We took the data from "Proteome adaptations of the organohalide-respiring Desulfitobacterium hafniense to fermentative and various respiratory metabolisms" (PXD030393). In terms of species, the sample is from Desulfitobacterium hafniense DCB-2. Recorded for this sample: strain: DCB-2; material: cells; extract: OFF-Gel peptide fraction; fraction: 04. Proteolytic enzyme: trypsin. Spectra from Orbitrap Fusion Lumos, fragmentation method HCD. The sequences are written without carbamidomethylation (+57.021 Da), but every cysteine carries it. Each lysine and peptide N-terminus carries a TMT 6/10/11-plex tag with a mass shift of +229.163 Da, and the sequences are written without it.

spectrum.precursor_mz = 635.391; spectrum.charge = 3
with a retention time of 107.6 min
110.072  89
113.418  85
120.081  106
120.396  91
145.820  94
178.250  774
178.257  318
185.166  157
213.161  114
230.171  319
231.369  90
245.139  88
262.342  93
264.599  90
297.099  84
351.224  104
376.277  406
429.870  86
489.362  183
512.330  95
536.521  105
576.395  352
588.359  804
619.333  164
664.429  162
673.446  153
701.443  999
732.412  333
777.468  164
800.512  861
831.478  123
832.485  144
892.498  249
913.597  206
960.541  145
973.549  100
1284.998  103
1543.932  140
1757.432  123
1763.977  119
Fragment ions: 185.166 -> internal-IV-28, 213.161 -> internal-IV, 230.171 -> tag ion, 376.277 -> y1, 489.362 -> y2, 576.395 -> y3, 588.359 -> b4, 673.446 -> a5, 701.443 -> b5, 777.468 -> y5, 800.512 -> b6, 892.498 -> y6, 913.597 -> b7, 973.549 -> y7-18
Leading candidate: LSSAIVLVDNSSLK
Posterior probability: 0.99
Elemental formula: C79[13C]8H152N18[15N]2O26 | Share of listed intensity explained: 56% | Bonds covered: 9 of 13 | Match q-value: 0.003 | Organism: Desulfitobacterium hafniense | Neutral mass: 1903.151 Da | Peptide ends: one end was not made by the enzyme | Order not shown by the fragments: L1-A4, N10-S11